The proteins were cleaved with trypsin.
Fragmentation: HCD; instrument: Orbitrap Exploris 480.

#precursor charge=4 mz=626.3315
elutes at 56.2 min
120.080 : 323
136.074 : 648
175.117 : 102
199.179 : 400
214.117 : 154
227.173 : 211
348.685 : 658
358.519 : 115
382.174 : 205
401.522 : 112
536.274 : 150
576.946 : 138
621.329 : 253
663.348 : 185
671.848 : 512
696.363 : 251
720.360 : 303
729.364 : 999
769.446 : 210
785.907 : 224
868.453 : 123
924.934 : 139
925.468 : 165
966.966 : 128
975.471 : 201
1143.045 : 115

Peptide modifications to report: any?
None to report.

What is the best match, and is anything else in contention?
LLVNLTDYLDTGLFLDHRPMR
Reliability: fairly confident, 90%

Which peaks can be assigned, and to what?
729.364 is y12^2+, 348.685 is y5^2+, 136.074 is Y immonium, 671.848 is y11^2+, 199.179 is a2, 120.080 is F immonium, 720.360 is y12-H2O^2+, 621.329 is y10^2+, 696.363 is y5, 785.907 is y13^2+, 227.173 is b2, 769.446 is b7, 975.471 is y16^2+, 214.117 is VN internal, 536.274 is y8^2+, 924.934 is y15^2+, 966.966 is y16-NH3^2+, 175.117 is y1

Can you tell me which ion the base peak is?
The identity of the m/z 729.364 peak is y12^2+: the last 12 residues (DTGLFLDHRPMR), charge 2+.

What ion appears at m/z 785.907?
It is y13^2+ at m/z 785.907: the last 13 residues (LDTGLFLDHRPMR), charge 2+.

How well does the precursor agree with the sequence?
Against the calculated m/z of 626.3348, the error is -5.3 ppm.

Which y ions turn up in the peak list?
y1, y5, y8, y10, y11, y12, y13, y15 and y16.